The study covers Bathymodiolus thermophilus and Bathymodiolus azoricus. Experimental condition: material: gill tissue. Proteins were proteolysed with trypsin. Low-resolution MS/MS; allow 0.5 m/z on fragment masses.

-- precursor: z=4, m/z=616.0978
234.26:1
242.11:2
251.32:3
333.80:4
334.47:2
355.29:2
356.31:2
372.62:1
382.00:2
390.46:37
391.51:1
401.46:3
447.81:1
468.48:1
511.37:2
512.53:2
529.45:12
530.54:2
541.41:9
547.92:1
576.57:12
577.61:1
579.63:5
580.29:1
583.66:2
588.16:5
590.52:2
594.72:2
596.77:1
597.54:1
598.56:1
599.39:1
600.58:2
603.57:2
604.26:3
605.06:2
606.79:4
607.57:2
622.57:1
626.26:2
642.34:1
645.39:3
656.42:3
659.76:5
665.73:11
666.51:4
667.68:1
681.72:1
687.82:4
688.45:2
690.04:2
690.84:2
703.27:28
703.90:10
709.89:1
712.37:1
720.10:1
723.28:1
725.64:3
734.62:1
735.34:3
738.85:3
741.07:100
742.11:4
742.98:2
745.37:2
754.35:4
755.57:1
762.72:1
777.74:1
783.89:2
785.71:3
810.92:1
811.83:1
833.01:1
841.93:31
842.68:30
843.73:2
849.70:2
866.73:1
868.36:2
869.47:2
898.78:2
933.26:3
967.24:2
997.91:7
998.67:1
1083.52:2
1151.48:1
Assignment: LKILEEDLEKVGAEDIHQLLR (confidence 99%)
PTMs: none | Calculated monoisotopic mass: 2460.3588 Da | Error: +1.3 ppm | Explained intensity: 59% | Backbone bonds with an ion: 11 of 20 | Precursor neutral mass: 2460.362 Da
Assigned peaks: y19^3 at 741.07, y6^2 at 390.46, b15^2 at 841.93, y18^3 at 703.27, y4 at 529.45, y10^2 at 576.57, y17^3 at 665.73, y14^3 at 541.41, y17^2 at 997.91, y5^2 at 333.80, y3 at 401.46, y16^2 at 933.26, b16^2 at 898.78, b3 at 355.29, y12^2 at 690.04, y4 M+1 at 530.54